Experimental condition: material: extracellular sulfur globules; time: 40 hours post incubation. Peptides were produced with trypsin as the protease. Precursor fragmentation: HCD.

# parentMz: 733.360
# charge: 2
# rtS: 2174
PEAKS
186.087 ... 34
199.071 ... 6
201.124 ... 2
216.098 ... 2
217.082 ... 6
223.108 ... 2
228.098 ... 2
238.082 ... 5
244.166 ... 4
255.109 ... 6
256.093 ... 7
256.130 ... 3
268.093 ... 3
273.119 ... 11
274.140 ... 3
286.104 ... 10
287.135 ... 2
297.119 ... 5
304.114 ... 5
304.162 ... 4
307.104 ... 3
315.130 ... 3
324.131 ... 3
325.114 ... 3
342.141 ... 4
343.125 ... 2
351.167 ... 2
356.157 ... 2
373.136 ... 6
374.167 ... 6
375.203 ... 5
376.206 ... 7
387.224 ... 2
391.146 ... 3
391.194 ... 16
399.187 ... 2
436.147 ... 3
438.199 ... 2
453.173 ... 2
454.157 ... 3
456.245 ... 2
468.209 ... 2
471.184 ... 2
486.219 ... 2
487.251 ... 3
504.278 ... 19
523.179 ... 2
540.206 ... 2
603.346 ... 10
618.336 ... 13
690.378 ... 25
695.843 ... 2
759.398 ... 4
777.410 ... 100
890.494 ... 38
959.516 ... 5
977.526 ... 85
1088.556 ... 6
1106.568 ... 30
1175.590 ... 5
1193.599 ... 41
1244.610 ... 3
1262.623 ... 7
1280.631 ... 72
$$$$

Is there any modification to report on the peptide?
No reportable modification.

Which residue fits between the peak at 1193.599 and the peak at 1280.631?
Here the gap is 87.032, a match for serine (S) with its residue mass of 87.032.

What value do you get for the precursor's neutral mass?
1464.705 Da = 2 × (m/z − 1.00728).

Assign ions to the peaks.
y(2)	304.16
y(3)	391.19
y(4)	504.28
y(5)	603.35
y(6)	690.38
y(7)	777.41
y(8)	890.49
y(9)	977.53
y(10)	1106.57
y(11)	1193.60
y(12)	1280.63
b(2)	186.09
b(3)	273.12
y(2)-NH3	287.14
y(3)-NH3	374.17
y(4)-NH3	487.25
y(7)-H2O	759.40
y(9)-H2O	959.52
y(10)-H2O	1088.56
y(11)-H2O	1175.59
y(12)-H2O	1262.62
y(13)-H2O^2	695.84
b(3)-H2O	255.11
b(3)-NH3	256.09
b(4)-H2O	342.14
b(4)-NH3	343.13
b(5)-H2O	471.18
int(SE-H2O)	199.07
int(SI)	201.12
int(QS)	216.10
int(SE)	217.08
int(SSV-H2O)	256.13
int(SSV)	274.14
int(SSE-H2O)	286.10
int(SSE)	304.11
int(ISSV)	387.22
int(SSES)	391.15

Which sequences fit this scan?
GQSSESISSVLSER
Est. probability: 0.99
Other contenders: none

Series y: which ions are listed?
y2, y3, y4, y5, y6, y7, y8, y9, y10, y11 and y12.

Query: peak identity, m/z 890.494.
The ion at m/z 890.494 is y(8), corresponding to the last 8 residues (ISSVLSER), charge 1+.

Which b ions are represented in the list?
b2 and b3.